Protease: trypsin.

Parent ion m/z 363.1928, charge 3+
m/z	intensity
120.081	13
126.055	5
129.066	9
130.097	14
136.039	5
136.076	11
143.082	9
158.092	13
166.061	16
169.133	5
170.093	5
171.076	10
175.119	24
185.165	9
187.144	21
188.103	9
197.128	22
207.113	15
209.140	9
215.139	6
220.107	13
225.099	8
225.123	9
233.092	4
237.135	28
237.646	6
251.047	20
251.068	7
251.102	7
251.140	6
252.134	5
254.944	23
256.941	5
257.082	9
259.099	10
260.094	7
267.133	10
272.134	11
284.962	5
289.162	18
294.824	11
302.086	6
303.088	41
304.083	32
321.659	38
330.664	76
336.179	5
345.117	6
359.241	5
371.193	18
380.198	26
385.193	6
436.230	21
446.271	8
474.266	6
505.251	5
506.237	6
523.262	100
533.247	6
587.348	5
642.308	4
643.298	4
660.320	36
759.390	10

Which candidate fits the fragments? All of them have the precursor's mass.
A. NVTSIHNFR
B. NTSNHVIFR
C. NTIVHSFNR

NTIVHSFNR, choice C.

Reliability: 99%
Fragment ions: 120.081 immonium F; 158.092 y1-NH3; 175.119 y1; 187.144 internal TI-CO; 188.103 a2; 197.128 internal TI-H2O; 209.140 internal VH-CO; 215.139 internal TI; 225.099 internal HS; 237.135 internal VH; 272.134 y2-NH3; 289.162 y2; 321.659 y5-H2O^2+; 330.664 y5^2+; 371.193 y6-H2O^2+; 380.198 y6^2+; 436.230 y3; 505.251 y4-H2O; 506.237 y4-NH3; 523.262 y4; 642.308 y5-H2O; 643.298 y5-NH3; 660.320 y5; 759.390 y6